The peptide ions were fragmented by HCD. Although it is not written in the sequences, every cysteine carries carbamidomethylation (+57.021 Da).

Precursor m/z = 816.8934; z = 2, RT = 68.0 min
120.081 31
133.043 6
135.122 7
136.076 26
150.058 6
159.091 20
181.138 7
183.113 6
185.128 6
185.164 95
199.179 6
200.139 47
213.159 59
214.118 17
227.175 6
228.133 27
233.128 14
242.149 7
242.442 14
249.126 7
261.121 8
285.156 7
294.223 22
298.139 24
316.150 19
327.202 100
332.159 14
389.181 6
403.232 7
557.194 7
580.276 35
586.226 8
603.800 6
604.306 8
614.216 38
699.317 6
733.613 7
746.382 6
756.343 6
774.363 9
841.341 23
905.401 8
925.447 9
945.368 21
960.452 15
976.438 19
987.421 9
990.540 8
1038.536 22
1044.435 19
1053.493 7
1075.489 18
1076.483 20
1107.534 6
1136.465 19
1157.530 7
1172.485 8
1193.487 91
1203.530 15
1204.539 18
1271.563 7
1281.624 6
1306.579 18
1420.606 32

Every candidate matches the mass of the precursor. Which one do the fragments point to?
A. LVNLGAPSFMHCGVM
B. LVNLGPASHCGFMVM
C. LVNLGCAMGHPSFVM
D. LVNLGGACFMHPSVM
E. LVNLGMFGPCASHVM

Candidate C. For the b and y ions, the match counts are 8 for A, 8 for B, 13 for C, 8 for D and 8 for E.

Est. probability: 99%
What each peak is: immonium F 120.081; immonium C(cam) 133.043; y1 150.058; a2 185.164; internal NL-CO 200.139; b2 213.159; internal VN 214.118; internal NL 228.133; y2 249.126; internal NLG 285.156; b3 327.202; internal PSF 332.159; y5 580.276; y7-H2O 756.343; y7 774.363; y8 905.401; y9 976.438; b10 1053.493; y10 1136.465; y11 1193.487; y12 1306.579; y13 1420.606